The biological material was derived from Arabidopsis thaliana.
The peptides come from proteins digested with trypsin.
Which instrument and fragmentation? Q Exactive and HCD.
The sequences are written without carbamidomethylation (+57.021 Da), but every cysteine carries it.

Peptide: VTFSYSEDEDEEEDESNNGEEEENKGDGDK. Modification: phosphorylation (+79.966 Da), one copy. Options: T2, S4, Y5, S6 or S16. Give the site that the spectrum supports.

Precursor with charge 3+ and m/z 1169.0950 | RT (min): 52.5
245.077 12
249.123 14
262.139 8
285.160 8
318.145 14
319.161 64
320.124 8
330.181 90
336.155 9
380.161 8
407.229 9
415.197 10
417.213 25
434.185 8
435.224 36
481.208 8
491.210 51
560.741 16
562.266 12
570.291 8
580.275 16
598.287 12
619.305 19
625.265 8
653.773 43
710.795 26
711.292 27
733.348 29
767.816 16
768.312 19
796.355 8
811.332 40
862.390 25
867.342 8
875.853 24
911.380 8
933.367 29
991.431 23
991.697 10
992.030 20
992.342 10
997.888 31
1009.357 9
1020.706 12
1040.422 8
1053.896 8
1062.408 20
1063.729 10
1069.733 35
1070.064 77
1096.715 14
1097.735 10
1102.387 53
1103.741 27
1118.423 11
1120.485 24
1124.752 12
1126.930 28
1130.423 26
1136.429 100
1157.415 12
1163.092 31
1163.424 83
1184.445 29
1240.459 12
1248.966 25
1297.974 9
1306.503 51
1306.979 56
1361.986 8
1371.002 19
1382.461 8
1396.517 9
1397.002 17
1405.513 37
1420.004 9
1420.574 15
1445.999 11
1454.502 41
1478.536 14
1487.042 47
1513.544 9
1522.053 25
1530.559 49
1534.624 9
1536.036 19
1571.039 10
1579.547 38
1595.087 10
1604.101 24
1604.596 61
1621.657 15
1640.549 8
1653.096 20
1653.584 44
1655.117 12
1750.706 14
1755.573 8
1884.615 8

S6 fits b5 at 598.287 and y25 2+ at 1454.502; the alternative, Y5, fails to. ion(s): b4 at 435.224, y25 2+ at 1454.502 and y26 2+ at 1536.036 | fits: S6 | does not fit: S4. Checked against b4 at 435.224, y25 2+ at 1454.502 and y27 2+ at 1579.547: S6 fits, no fit for T2. The location is S6: VTFSYS[Phospho]EDEDEEEDESNNGEEEENKGDGDK.

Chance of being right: 99%
Peak annotations: 245.077 [internal ED] | 249.123 [internal TF] | 262.139 [y2] | 318.145 [internal TFS-H2O] | 319.161 [y3] | 330.181 [b3-H2O] | 336.155 [internal TFS] | 407.229 [a4] | 415.197 [internal NKGD] | 417.213 [b4-H2O] | 434.185 [y4] | 435.224 [b4] | 491.210 [y5] | 560.741 [y10 2+] | 570.291 [a5] | 580.275 [b5-H2O] | 598.287 [b5] | 619.305 [y6] | 625.265 [y11 2+] | 653.773 [y12 2+] | 710.795 [y13 2+] | 711.292 [y13 2+ isotope] | 733.348 [y7] | 767.816 [y14 2+] | 768.312 [y14 2+ isotope] | 796.355 [b7-H3PO4] | 811.332 [y15 2+] | 862.390 [y8] | 867.342 [y16-NH3 2+] | 875.853 [y16 2+] | 911.380 [b8-H3PO4] | 933.367 [y17 2+] | 991.431 [y9] | 997.888 [y18 2+] | 1009.357 [b8] | 1040.422 [b9-H3PO4] | 1053.896 [y19-NH3 2+] | 1062.408 [y19 2+] | 1102.387 [y28 3+] | 1118.423 [y20-NH3 2+] | 1120.485 [y10] | 1126.930 [y20 2+] | 1136.429 [precursor-H3PO4 3+] | 1163.092 [precursor-H2O 3+] | 1163.424 [precursor-NH3 3+] | 1184.445 [y21 2+] | 1240.459 [y22-NH3 2+] | 1248.966 [y22 2+] | 1297.974 [y23-NH3 2+] | 1361.986 [y24-H2O 2+] | 1371.002 [y24 2+] | 1382.461 [b11] | 1405.513 [y25-H3PO4 2+] | 1420.574 [y13] | 1445.999 [y25-NH3 2+] | 1454.502 [y25 2+] | 1487.042 [y26-H3PO4 2+] | 1530.559 [y27-H3PO4 2+] | 1534.624 [y14] | 1536.036 [y26 2+] | 1571.039 [y27-NH3 2+] | 1579.547 [y27 2+] | 1604.101 [y28-H3PO4 2+] | 1604.596 [y28-H3PO4 2+ isotope] | 1621.657 [y15] | 1640.549 [b13] | 1653.096 [y28 2+] | 1653.584 [y28 2+ isotope] | 1750.706 [y16] | 1755.573 [b14] | 1884.615 [b15]